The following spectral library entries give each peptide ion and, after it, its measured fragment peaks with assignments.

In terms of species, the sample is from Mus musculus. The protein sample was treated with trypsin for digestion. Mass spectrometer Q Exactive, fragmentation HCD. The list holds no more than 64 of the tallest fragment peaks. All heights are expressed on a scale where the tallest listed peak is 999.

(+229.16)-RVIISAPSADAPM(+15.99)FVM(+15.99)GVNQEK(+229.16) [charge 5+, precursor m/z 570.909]
104.053, int 72 "immonium M" | 110.071, int 750 | 120.081, int 379 "immonium F" | 141.102, int 48 | 153.102, int 145 | 157.097, int 65 "internal GV" | 167.081, int 47 "internal PS-H2O" | 185.092, int 72 "internal PS" | 193.639, int 48 "b1^2" | 201.105, int 151
229.100, int 111 | 230.169, int 289 "cleaved tag" | 238.118, int 47 "internal SAP-H2O" | 256.128, int 43 "internal SAP" | 285.717, int 55 | 299.714, int 45 "b3^2" | 321.691, int 171 | 342.259, int 95 | 361.686, int 90 | 370.199, int 41
371.155, int 191 "internal PSAD" | 376.168, int 52 | 376.275, int 534 "y1" | 385.775, int 42 | 390.767, int 42 "b5-H2O^2" | 399.772, int 148 "b5^2" | 421.293, int 171 | 435.291, int 399 "b6^2" | 467.748, int 48 | 468.312, int 43 "b2-NH3"
483.817, int 77 "b7^2" | 487.306, int 105 "y2-H2O" | 505.317, int 427 "y2" | 513.335, int 59 | 513.924, int 41 | 518.328, int 189 "b8-H2O^2" | 527.333, int 286 "b8^2" | 533.268, int 129 | 548.854, int 43 | 553.846, int 48 "b9-H2O^2"
562.851, int 129 "b9^2" | 567.503, int 45 "p-NH3^5" | 581.396, int 63 "b3-NH3" | 582.802, int 148 | 602.995, int 43 | 603.401, int 43 | 620.365, int 999 "b10^2" | 629.343, int 52 | 630.347, int 56 | 642.375, int 95
647.824, int 42 | 655.883, int 212 "b11^2" | 656.336, int 291 | 665.682, int 85 | 721.856, int 216 | 737.052, int 43 | 756.417, int 44 | 761.870, int 49 | 770.381, int 192 | 777.416, int 49
798.538, int 61 "b5" | 841.579, int 102 "a6" | 869.574, int 145 "b6" | 998.019, int 57
Confidence in the match: very high, 99%